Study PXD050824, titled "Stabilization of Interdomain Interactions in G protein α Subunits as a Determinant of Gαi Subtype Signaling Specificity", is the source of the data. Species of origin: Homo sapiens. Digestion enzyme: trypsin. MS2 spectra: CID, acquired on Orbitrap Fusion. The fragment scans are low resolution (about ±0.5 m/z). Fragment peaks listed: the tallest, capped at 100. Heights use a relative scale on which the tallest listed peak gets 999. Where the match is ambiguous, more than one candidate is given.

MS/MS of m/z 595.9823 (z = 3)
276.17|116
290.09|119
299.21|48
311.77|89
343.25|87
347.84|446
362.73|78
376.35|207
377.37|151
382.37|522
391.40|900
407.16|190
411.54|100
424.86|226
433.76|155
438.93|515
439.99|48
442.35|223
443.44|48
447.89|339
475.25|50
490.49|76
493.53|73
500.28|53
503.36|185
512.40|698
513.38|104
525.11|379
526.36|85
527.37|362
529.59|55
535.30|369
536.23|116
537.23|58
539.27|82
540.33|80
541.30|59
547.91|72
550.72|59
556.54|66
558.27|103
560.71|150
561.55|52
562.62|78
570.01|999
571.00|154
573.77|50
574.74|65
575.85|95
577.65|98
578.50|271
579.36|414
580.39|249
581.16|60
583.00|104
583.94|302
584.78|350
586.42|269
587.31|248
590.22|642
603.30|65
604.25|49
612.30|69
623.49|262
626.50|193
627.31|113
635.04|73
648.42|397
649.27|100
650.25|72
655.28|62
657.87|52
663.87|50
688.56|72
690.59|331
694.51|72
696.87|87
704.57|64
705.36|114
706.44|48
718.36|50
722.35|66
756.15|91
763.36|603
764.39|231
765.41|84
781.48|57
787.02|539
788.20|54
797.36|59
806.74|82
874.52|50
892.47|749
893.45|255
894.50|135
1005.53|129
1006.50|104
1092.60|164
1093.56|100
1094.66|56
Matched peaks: 276.17 y(2) +TR; 407.16 y(3) +M; 535.30 y(4) +Q; 648.42 y(5) +L; 763.36 y(6) +D; 382.37 y(6)^2+; 892.47 y(7) +E; 1005.53 y(8) +L; 1092.60 y(9) +S; 722.35 y(12)^2+ +VHD; 343.25 b(1) +(tmt)-L; 442.35 b(2) +V; 579.36 b(3) +H; 694.51 b(4) +D; 347.84 b(4)^2+; 781.48 b(5) +S; 391.40 b(5)^2+; 447.89 b(6)^2+ +L; 512.40 b(7)^2+ +E; 570.01 b(8)^2+ +D; 626.50 b(9)^2+ +L; 690.59 b(10)^2+ +Q; 756.15 b(11)^2+ +M; 806.74 b(12)^2+ +T; 438.93 b(6)-H2O^2+; 503.36 y(8)^2+ or b(7)-H2O^2+; 590.22 precursor-H2O^3+; 443.44 b(2) isotope; 536.23 y(4) isotope; 649.27 y(5) isotope; 764.39 y(6) isotope; 893.45 y(7) isotope; 1006.50 y(8) isotope; 1093.56 y(9) isotope
Putative peptide: (tmt)-LVHDSLEDLQMTR (prob. 99%)
PTMs: a TMT 6/10/11-plex tag on the N-terminus; Calculated mass: 1784.9294 Da; Error: -2.4 ppm; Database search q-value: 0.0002; Organism: Homo sapiens; Neutral mass: 1784.925 Da